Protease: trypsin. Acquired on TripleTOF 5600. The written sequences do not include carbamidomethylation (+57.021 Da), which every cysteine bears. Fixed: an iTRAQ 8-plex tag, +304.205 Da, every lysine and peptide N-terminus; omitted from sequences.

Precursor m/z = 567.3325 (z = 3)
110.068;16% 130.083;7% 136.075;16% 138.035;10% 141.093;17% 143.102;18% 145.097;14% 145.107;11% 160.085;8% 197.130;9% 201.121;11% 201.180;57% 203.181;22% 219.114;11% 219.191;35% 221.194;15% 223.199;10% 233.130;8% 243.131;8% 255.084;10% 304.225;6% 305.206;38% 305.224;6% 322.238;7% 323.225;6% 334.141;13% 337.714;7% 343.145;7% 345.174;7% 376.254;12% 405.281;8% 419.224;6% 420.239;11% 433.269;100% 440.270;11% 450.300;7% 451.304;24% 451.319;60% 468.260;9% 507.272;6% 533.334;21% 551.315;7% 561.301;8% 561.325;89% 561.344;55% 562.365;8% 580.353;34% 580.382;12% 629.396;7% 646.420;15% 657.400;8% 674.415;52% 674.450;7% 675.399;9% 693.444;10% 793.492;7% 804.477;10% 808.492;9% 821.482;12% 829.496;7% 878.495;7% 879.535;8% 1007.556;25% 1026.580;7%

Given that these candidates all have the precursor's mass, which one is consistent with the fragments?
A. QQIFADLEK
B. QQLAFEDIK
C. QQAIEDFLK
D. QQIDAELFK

QQIFADLEK, option A. The b and y ion matches total 9 for A, 5 for B, 3 for C and 5 for D.

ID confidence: very strong, 99%
Fragment annotation:
mz,ion
334.141,FAD internal
405.281,a1+
433.269,b1+
451.319,y1+
533.334,a2+
561.325,b2+
580.353,y2+
646.420,a3+
657.400,b3-NH3+
674.415,b3+
693.444,y3+
793.492,a4+
821.482,b4+
1007.556,b6+
1026.580,y6+